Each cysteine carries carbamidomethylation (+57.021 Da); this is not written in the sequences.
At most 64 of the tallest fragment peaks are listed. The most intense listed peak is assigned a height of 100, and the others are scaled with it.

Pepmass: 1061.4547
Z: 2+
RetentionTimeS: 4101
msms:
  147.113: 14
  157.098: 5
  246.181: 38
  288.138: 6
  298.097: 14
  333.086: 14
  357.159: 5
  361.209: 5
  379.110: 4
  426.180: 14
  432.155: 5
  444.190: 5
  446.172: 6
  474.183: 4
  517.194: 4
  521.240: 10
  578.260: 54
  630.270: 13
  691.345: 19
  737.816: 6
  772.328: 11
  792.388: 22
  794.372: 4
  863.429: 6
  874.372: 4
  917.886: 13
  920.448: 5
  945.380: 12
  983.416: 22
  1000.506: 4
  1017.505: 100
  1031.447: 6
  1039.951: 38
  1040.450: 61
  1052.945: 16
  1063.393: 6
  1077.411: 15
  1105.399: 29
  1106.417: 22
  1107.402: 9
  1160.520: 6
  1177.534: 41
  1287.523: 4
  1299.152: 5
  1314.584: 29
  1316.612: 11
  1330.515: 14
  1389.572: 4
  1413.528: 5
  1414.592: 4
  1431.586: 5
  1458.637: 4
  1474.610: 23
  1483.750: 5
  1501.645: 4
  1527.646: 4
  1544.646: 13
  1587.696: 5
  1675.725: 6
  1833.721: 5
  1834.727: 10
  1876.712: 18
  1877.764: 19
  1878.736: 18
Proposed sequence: [Carbamyl]-LMCSLCHCPGATIGCDVK
How sure: 98%
Mods: carbamylation on the N-terminus
Formula: C84H140N26O28S5
Precursor mass error: +0.7 ppm
Bonds covered: 16 of 17
From protein: PHD finger protein 6 (PHF6, Q8IWS0)
Residues: 80-97
Observed mass: 2120.895 Da
Residues whose order the peaks leave open: C3-S4
Marked peaks: y1 (147.113), b1 (157.098), y2 (246.181), b2 (288.138), CH internal (298.097), GCD internal (333.086), y3 (361.209), MCS internal (379.110), GCDV internal (432.155), IGCD internal (446.172), b4-H2O (517.194), y4 (521.240), y5 (578.260), b5-H2O (630.270), y6 (691.345), y13++ (737.816), y7 (792.388), y8 (863.429), y16++ (917.886), y9 (920.448), b7 (945.380), y17++ (983.416), y10 (1017.505), precursor-NH3++ (1052.945), a8 (1077.411), b8 (1105.399), y11-NH3 (1160.520), y11 (1177.534), y12 (1314.584), b11 (1330.515), b12 (1431.586), y13 (1474.610), b13 (1544.646), y14 (1587.696), b16 (1876.712)

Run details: Source organism: Homo sapiens. The sample: strain: U2OS; treatment: untreated; time: 0 h; extract: His10-SUMO-2 conjugate purification (denaturing). Digestion protease: trypsin. How were the ions fragmented? By HCD.